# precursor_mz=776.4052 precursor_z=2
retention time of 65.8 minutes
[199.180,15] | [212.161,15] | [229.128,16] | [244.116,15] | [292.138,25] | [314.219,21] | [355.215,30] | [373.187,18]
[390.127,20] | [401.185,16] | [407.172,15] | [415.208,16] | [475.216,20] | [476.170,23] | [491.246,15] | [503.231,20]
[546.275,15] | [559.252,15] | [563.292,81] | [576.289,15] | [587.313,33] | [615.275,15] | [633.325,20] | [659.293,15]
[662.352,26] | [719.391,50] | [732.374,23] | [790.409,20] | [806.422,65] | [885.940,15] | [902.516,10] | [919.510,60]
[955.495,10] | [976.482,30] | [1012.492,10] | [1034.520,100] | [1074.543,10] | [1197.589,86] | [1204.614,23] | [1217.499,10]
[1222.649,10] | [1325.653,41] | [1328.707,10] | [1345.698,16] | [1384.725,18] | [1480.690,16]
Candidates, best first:
#1 LIQYDISGVPFGSR (secure, 99%)
Modifications: none
Molecular formula: C71H110N18O21
Theoretical neutral mass: 1550.8093 Da
Error: -8.7 ppm
Intensity explained: 48%
Bonds covered: 8 of 13
Fragment assignments: 199.180 (a2), 546.275 (y5-NH3), 563.292 (y5), 633.325 (b5), 662.352 (y6), 719.391 (y7), 806.422 (y8), 919.510 (y9), 1034.520 (y10), 1197.589 (y11), 1325.653 (y12)

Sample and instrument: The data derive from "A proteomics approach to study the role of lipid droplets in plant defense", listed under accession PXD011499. Species: Arabidopsis thaliana. Conditions of this sample: material: leaf lipid droplets. Proteolytic enzyme: trypsin. The mass spectrometer was TripleTOF 5600.